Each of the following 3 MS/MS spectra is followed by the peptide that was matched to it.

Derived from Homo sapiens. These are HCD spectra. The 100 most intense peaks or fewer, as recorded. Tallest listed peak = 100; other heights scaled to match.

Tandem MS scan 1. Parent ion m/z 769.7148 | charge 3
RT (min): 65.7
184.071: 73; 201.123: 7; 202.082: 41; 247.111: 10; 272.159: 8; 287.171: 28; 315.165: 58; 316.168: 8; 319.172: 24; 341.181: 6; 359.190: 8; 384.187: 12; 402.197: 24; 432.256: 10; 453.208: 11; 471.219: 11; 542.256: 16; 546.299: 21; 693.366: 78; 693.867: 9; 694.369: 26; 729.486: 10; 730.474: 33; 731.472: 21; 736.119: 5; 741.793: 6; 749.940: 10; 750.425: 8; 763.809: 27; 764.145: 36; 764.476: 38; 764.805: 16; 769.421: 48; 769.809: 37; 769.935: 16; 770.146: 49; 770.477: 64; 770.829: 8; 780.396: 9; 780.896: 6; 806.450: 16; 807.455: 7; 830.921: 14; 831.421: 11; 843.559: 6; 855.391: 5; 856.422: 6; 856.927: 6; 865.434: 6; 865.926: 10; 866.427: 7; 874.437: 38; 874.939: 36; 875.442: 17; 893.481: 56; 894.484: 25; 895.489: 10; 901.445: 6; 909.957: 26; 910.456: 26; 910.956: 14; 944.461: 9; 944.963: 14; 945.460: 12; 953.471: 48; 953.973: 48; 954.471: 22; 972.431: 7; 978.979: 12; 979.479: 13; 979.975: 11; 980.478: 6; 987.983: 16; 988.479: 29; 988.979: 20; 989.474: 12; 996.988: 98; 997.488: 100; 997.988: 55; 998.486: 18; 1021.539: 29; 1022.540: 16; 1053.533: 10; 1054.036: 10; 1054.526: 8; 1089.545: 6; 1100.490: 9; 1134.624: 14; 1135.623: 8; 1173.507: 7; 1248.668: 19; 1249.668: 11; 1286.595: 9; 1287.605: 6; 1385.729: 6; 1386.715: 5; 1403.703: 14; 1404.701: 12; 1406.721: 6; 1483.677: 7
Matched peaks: y3 (319.172) | y4 (432.256) | y5 (546.299) | y6 (693.366) | y7 (806.450) | y8 (893.481) | y9 (1021.539) | y10 (1134.624) | y11 (1248.668) | y12 (1385.729) | y14^2 (780.396) | y15^2 (830.921) | y16^2 (874.437) | y17^2 (909.957) | y18^2 (953.471) | y19^2 (996.988) | y20^2 (1053.533) | b2 (202.082) | b3 (315.165) | b4 (402.197) | b12 (1173.507) | b13 (1286.595) | y16-H2O^2 (865.434) | y16-NH3^2 (865.926) | y17-NH3^2 (901.445) | y18-H2O^2 (944.461) | y18-NH3^2 (944.963) | y19-H2O^2 (987.983) | y19-NH3^2 (988.479) | b2-H2O (184.071) | b4-H2O (384.187) | b5-H2O (471.219) | b6-H2O (542.256) | b15-H2O (1483.677) | a3 (287.171) | int(LS) (201.123) | int(ALS) (272.159) | int(ALSS) (359.190) | b3 isotope (316.168) | y6 isotope (694.369) | y14^2 isotope (780.896) | y7 isotope (807.455) | y15^2 isotope (831.421) | y16-NH3^2 isotope (866.427) | y16^2 isotope (874.939) | y16^2 2nd isotope (875.442) | y8 isotope (894.484) | y8 2nd isotope (895.489) | y17^2 isotope (910.456) | y17^2 2nd isotope (910.956) | y18-NH3^2 isotope (945.460) | y18^2 isotope (953.973) | y18^2 2nd isotope (954.471) | y19-NH3^2 isotope (988.979) | y19-NH3^2 2nd isotope (989.474) | y19^2 isotope (997.488) | y19^2 2nd isotope (997.988) | y19^2 3rd isotope (998.486) | y9 isotope (1022.540) | y20^2 isotope (1054.036) | y10 isotope (1135.623) | y11 isotope (1249.668) | b13 isotope (1287.605)
Top hit: (carb)-SALSSASTSSHNLQSIFNIGSR (high)
PTMs: carbamylation on the N-terminus | Elemental formula: C95H155N31O36 | Error: -1.1 ppm | Intensity explained: 71% | Measured neutral mass: 2306.123 Da

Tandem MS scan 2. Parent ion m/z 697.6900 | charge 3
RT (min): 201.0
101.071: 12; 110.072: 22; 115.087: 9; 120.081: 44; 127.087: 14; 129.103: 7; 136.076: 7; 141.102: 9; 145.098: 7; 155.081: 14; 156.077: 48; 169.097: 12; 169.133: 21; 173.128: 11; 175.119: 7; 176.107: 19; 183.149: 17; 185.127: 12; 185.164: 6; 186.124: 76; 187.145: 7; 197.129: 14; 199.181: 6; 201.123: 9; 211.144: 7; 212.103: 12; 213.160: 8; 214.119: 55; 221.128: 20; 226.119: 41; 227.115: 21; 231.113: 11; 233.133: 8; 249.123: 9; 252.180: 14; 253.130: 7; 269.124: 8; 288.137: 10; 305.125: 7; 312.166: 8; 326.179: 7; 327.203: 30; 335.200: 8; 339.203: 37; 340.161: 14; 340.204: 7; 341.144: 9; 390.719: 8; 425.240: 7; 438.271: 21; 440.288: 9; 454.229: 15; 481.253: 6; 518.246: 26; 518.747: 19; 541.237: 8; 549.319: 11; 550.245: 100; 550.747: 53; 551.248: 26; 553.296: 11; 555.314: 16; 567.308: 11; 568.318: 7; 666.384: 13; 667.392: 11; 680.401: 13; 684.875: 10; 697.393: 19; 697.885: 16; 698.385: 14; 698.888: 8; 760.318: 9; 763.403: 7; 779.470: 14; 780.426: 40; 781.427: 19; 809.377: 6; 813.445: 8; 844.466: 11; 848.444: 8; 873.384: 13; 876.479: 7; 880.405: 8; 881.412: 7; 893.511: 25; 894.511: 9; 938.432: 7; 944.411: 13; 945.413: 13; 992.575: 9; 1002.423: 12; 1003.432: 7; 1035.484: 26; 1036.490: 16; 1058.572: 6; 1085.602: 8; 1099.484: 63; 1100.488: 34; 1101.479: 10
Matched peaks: y1 (156.077) | y2 (227.115) | y3 (326.179) | y11 (1002.423) | y12 (1099.484) | y12^2 (550.245) | b2 (214.119) | b3 (327.203) | b4 (440.288) | b5 (555.314) | b7 (780.426) | b8 (893.511) | b9 (992.575) | y10-CH4SO (881.412) | y11-CH4SO (938.432) | y12-CH4SO (1035.484) | y12-CH4SO^2 (518.246) | y12-H2O^2 (541.237) | b7-NH3 (763.403) | b8-NH3 (876.479) | a2 (186.124) | int(PGG) (212.103) | int(PGGG) (269.124) | int(PQL) (339.203) | int(PGGGA) (340.161) | int(DPQ) (341.144) | int(PQLV) (438.271) | int(LDPQ) (454.229) | Q immonium (101.071) | H immonium (110.072) | int(PQL) isotope (340.204) | y12-CH4SO^2 isotope (518.747) | y12^2 isotope (550.747) | y12^2 2nd isotope (551.248) | b7 isotope (781.427) | b8 isotope (894.511) | y11 isotope (1003.432) | y12-CH4SO isotope (1036.490) | y12 isotope (1100.488)
Top hit: NVLLDPQLVPGGGASEM(ox)AVAH (high)
PTMs: oxidation on M17 | Elemental formula: C90H147N25O30S | Error: +0.7 ppm | Intensity explained: 57% | Measured neutral mass: 2090.048 Da

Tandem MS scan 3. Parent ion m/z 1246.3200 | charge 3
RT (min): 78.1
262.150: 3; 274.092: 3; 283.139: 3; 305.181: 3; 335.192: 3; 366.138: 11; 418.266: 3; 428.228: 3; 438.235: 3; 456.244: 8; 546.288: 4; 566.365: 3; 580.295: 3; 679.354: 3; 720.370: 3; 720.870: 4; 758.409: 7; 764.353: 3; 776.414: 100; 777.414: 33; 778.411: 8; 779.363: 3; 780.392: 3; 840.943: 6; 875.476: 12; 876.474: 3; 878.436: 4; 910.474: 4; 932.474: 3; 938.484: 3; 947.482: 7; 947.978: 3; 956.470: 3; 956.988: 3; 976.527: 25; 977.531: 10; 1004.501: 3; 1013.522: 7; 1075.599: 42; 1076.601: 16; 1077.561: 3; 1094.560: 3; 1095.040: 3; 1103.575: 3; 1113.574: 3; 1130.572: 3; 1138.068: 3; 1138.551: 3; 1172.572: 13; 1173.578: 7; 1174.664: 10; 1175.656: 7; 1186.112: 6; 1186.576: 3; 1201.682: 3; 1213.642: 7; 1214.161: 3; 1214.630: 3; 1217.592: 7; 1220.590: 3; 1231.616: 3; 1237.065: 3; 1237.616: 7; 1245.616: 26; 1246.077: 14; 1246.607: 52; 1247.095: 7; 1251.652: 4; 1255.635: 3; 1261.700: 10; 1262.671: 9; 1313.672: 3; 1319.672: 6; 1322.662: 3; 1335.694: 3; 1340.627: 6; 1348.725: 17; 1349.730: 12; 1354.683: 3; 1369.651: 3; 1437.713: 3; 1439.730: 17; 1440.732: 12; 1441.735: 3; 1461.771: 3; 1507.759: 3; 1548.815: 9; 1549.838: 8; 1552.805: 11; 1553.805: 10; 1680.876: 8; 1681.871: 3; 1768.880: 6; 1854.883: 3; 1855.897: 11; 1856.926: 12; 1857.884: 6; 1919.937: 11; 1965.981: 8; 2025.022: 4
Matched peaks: y3 (305.181) | y4 (418.266) | y7 (679.354) | y8 (776.414) | y9 (875.476) | y10 (976.527) | y11 (1075.599) | y12 (1174.664) | y13 (1261.700) | y14 (1348.725) | y16 (1548.815) | b12 (1172.572) | b15 (1439.730) | b15^2 (720.370) | b16 (1552.805) | b17 (1680.876) | b17^2 (840.943) | b20^2 (956.470) | b21 (2025.022) | b22^2 (1094.560) | b23^2 (1138.068) | y8-H2O (758.409) | b14-H2O (1322.662) | b20-H2O^2 (947.482) | b21-NH3^2 (1004.501) | b24-NH3^2 (1186.112) | b15^2 isotope (720.870) | y8 isotope (777.414) | y8 2nd isotope (778.411) | y9 isotope (876.474) | b20-H2O^2 isotope (947.978) | y10 isotope (977.531) | y11 isotope (1076.601) | b12 isotope (1173.578) | y14 isotope (1349.730) | b15 isotope (1440.732) | b15 2nd isotope (1441.735) | b16 isotope (1553.805) | b17 isotope (1681.871)
Top hit: NSGALTSGVHTFPAVLQSSGLYSLSSVVTVPSSSLGTK as its M+1 isotope (fairly high)
PTMs: none | Elemental formula: C164H267N43O56 | Intensity explained: 56% | Measured neutral mass: 3735.938 Da (M+1 peak)